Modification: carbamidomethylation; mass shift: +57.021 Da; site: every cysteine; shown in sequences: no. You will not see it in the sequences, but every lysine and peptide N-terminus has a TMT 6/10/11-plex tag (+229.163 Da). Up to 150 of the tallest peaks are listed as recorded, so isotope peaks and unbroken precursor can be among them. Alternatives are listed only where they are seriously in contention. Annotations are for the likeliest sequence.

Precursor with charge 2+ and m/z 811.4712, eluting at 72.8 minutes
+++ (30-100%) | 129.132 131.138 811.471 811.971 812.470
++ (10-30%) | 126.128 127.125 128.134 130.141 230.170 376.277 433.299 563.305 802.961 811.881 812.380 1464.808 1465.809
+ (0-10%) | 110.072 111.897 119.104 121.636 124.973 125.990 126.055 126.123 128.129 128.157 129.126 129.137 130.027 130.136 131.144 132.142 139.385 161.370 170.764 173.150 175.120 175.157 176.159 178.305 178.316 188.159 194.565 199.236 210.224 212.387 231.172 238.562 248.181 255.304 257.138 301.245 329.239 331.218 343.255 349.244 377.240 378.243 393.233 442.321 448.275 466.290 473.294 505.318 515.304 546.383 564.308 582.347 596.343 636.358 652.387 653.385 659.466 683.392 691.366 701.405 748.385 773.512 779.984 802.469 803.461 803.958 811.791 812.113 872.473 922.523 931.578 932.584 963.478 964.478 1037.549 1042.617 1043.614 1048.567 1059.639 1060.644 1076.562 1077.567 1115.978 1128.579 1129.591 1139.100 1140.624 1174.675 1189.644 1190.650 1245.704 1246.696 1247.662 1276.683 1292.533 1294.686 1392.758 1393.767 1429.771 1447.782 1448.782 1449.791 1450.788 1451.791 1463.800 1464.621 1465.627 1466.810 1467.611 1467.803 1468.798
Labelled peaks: y1 +K at 376.277, y2 +G at 433.299, y3 +L at 546.383, y4 +L at 659.466, y5 +N at 773.512, y7 +GT at 931.578, y7(2+) at 466.290, y8 +Q at 1059.639, y9 +D at 1174.675, y10 +A at 1245.704, b1 +F at 377.240, b2 +A at 448.275, b3 +D at 563.305, b4 +Q at 691.366, b5 +G at 748.385, b7 +TN at 963.478, b8 +L at 1076.562, b9 +L at 1189.644, y8-17 at 1042.617, a1 at 349.244, a8 at 1048.567, precursor-18(2+) at 802.469, precursor-17(2+) at 802.961, precursor(2+) at 811.471, tag ion at 230.170, reporter ion at 126.123, reporter ion at 126.128, reporter ion at 127.125, reporter ion at 128.129, reporter ion at 128.134, reporter ion at 129.126, reporter ion at 129.132, reporter ion at 129.137, reporter ion at 130.136, reporter ion at 130.141, reporter ion at 131.138, reporter ion at 131.144, reporter ion M+1 at 132.142, tag ion M+1 at 231.172, b1 M+1 at 378.243, b3 M+1 at 564.308, precursor-17(2+) M+1 at 803.461, precursor-17(2+) M+2 at 803.958, precursor(2+) M+1 at 811.971, precursor(2+) M+2 at 812.470, y7 M+1 at 932.584, b7 M+1 at 964.478, y8-17 M+1 at 1043.614, y8 M+1 at 1060.644, b8 M+1 at 1077.567, b9 M+1 at 1190.650, y10 M+1 at 1246.696
Best hit: FADQGTNLLGK, firm
Chemical formula: C67[13C]8H122N16[15N]2O21; Theoretical neutral mass: 1620.9241 Da; Precursor mass error: +2.3 ppm; Matched intensity: 71%; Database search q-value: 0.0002; Residues the ladder does not order: none

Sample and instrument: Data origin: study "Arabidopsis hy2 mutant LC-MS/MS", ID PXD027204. Organism: Arabidopsis thaliana. The sample: strain: Col-4; material: seedlings; genotype: wild type; medium: half-strength Murashige and Skoog, 1% sucrose, agar; fraction: 5. Proteins were subjected to digestion with trypsin. Instrument and fragmentation method: Orbitrap Fusion Lumos, HCD.